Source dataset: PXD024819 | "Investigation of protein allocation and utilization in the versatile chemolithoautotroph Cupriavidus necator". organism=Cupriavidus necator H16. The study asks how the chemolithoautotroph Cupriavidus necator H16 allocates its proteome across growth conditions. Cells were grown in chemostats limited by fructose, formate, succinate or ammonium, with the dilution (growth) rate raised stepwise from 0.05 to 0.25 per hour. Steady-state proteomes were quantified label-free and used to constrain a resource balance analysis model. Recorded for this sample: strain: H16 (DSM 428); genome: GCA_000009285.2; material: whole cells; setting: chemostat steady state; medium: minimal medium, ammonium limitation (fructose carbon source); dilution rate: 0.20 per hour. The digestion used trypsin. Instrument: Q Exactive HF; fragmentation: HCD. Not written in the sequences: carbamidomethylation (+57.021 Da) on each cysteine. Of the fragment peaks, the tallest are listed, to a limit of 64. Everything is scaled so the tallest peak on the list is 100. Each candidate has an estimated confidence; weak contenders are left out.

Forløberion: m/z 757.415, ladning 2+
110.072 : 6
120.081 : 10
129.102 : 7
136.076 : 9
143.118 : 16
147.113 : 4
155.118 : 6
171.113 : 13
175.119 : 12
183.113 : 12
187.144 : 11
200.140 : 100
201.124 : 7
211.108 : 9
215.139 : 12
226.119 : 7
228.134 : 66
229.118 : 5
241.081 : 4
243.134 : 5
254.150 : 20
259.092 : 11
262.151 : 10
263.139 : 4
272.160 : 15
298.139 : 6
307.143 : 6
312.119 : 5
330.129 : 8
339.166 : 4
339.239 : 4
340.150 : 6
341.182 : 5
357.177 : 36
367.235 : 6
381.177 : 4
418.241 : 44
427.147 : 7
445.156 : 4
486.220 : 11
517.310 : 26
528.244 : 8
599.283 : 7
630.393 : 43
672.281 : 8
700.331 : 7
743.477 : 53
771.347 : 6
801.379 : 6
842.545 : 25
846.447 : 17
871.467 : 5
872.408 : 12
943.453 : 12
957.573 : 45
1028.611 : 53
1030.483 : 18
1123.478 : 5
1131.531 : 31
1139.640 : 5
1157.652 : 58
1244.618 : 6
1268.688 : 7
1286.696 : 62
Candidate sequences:
* NLEEADVILVGVSR (confidence 99%)
Modified residues: none; Elemental formula: C65H112N18O23; Calculated monoisotopic mass: 1512.8148 Da; From protein: Putative phosphoenolpyruvate synthase regulatory protein (H16_A2039, Q0KA32); Organism: Cupriavidus necator; Order not fixed by the main ion series: N1-L2, G11-V12
Annotated peaks: {"y1": 175.119, "a2": 200.140, "b2-NH3": 211.108, "int(LE-CO)": 215.139, "b2": 228.134, "int(EE-H2O)": 241.081, "int(LE)": 243.134, "int(EE)": 259.092, "y2": 262.151, "int(EEA-H2O)": 312.119, "int(EEA)": 330.129, "b3-H2O": 339.166, "b3-NH3": 340.150, "b3": 357.177, "y4": 418.241, "int(EEAD)": 445.156, "b4": 486.220, "y5": 517.310, "y6": 630.393, "b6": 672.281, "y7": 743.477, "b7": 771.347, "y8": 842.545, "y9": 957.573, "y10": 1028.611, "y11-H2O": 1139.640, "y11": 1157.652, "y12-H2O": 1268.688, "y12": 1286.696}